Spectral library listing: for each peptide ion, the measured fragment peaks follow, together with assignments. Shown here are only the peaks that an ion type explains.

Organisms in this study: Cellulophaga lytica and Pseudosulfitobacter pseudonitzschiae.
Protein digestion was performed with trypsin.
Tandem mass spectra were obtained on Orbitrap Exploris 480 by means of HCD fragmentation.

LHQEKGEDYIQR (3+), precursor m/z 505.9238
```
[101.071, 21] = imm(Q)
[110.071, 218] = imm(H)
[136.076, 56] = imm(Y)
[175.119, 184] = y1
[186.124, 31] = KG internal
[187.072, 23] = GE internal
[223.155, 132] = a2
[230.114, 34] = QE-CO internal
[240.098, 25] = QE-H2O internal
[251.150, 385] = b2
[258.109, 31] = QE internal
[266.124, 62] = HQ internal
[286.151, 38] = y2-NH3
[290.167, 29] = y4 2+
[303.178, 146] = y2
[347.189, 29] = b6 2+
[379.210, 60] = b3
[395.169, 43] = HQE internal
[416.263, 211] = y3
[468.229, 999] = y11 3+
[499.923, 28] = prec-H2O 3+
[500.248, 78] = prec-NH3 3+
[508.249, 31] = b4
[523.262, 24] = HQEK internal
[550.753, 33] = b9 2+
[560.277, 54] = y9-H2O 2+
[562.293, 22] = y4-NH3
[569.284, 48] = y9 2+
[579.325, 297] = y4
[624.306, 354] = y10-H2O 2+
[624.802, 575] = y10-NH3 2+
[633.312, 203] = y10 2+
[692.839, 24] = y11-H2O 2+
[694.351, 253] = y5
[701.840, 170] = y11 2+
[823.396, 78] = y6
[863.400, 18] = y7-NH3
[880.416, 286] = y7
[1008.522, 97] = y8
```
Confidence: 0.99